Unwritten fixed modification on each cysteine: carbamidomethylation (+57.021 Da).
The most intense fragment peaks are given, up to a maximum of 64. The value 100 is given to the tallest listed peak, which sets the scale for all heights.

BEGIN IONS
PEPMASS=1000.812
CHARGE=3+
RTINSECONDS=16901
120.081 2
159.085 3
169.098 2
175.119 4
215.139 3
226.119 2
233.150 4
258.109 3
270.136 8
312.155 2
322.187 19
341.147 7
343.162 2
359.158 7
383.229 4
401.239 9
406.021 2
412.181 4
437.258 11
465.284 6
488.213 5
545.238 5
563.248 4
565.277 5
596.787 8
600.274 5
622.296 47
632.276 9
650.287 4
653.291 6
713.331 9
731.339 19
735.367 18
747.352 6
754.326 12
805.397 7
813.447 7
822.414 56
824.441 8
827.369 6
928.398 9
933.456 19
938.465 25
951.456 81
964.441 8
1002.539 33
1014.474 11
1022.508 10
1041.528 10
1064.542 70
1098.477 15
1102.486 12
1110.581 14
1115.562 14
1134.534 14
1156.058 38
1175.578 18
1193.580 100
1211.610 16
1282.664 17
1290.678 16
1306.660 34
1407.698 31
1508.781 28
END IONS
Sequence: DAATFGSVSSPGDAASATTLEIESLGQDFR
P(correct): 0.99
Mods: none
Calculated mass: 2999.3996 Da
Bonds covered: 15 of 29
From protein: Uncharacterized protein (BN1205_103330, B9QJI2)
Location: 293-322
Species: Toxoplasma gondii
Precursor neutral mass: 2999.414 Da
Marked peaks:
m/z 175.12: y1
m/z 322.19: y2
m/z 565.28: y4
m/z 622.30: y5
m/z 822.41: y7
m/z 951.46: y8
m/z 1064.54: y9
m/z 1193.58: y10
m/z 1306.66: y11
m/z 1407.70: y12
m/z 1508.78: y13
m/z 258.11: b3
m/z 359.16: b4
m/z 563.25: b6
m/z 650.29: b7
m/z 805.40: y7-17
m/z 933.46: y8-18
m/z 1175.58: y10-18
m/z 341.15: b4-18
m/z 488.21: b5-18
m/z 545.24: b6-18
m/z 632.28: b7-18
m/z 731.34: b8-18
m/z 215.14: internal TL
m/z 412.18: internal PGDAA
m/z 120.08: immonium F

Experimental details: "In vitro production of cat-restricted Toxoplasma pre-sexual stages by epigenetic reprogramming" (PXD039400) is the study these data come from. The study covers Homo sapiens and Toxoplasma gondii RH. Sample details: strain: RH AP2XII-1 mAID / AP2XI-2 mAID; material: infected human foreskin fibroblast cells; genotype: AP2XII-1 and AP2XI-2 conditional double knockdown (auxin-inducible degron); treatment: indole-3-acetic acid (AP2 depletion); time: 48 h; medium: DMEM with 10% fetal bovine serum. Cleavage enzyme: trypsin. The instrument used was Q Exactive HF.